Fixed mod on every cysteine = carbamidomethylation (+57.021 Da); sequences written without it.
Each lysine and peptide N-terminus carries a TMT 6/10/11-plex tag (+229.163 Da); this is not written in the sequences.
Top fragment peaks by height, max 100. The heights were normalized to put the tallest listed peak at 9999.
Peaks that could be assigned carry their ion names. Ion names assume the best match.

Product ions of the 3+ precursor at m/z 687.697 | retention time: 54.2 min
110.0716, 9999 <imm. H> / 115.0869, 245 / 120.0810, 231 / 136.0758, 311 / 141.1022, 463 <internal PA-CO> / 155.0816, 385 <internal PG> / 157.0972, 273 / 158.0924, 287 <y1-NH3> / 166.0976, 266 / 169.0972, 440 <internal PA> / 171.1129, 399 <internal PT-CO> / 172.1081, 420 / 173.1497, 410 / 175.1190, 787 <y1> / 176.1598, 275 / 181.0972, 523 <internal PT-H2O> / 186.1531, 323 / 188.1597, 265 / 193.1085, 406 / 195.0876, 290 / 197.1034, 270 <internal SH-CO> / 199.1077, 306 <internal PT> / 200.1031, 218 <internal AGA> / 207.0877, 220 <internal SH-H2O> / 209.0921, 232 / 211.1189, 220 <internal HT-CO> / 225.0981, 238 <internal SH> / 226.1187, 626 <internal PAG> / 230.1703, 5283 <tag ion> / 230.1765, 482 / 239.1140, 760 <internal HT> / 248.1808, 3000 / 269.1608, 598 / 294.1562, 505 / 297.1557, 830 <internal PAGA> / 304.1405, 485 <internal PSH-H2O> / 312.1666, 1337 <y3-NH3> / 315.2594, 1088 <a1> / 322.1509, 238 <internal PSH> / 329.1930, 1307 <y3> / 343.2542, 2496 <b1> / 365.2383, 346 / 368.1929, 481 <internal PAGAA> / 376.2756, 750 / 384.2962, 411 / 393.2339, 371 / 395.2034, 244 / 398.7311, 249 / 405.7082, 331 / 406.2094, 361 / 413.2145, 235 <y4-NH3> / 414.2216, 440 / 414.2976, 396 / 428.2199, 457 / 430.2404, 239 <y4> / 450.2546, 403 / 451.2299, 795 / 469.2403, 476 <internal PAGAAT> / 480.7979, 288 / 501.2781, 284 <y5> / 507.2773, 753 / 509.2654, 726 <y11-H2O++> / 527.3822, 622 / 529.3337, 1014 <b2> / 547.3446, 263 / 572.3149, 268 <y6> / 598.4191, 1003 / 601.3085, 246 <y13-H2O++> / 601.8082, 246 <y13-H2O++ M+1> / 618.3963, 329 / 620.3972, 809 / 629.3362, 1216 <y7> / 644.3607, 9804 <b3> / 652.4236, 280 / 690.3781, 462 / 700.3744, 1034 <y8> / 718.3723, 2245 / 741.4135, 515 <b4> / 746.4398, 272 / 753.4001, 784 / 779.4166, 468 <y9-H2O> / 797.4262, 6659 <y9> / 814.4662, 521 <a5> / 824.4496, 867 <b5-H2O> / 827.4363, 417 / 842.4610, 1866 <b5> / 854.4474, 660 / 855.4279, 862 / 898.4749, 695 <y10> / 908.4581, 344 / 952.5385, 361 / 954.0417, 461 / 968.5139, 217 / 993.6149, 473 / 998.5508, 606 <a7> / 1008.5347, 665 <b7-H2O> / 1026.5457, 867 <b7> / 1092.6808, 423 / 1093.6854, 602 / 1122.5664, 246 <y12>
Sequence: IWDPTPSHTPAGAATPGR
Match confidence: 99%
Molecular formula: C89[13C]4H142N25[15N]O27 | Calculated mass: 2060.0642 Da | Explained intensity: 69% | Bond coverage: 16 of 17 | Source protein: Splicing factor 3B subunit 1 (SF3B1, O75533) | Position in protein: 253-270

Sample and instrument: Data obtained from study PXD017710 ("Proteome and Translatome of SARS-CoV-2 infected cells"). The sample was sourced from Homo sapiens. Sample details: run type: fraction series; material: cells; fraction: 8. Digest: trypsin. The measurements used Q Exactive HF as the mass spectrometer and HCD for fragmentation.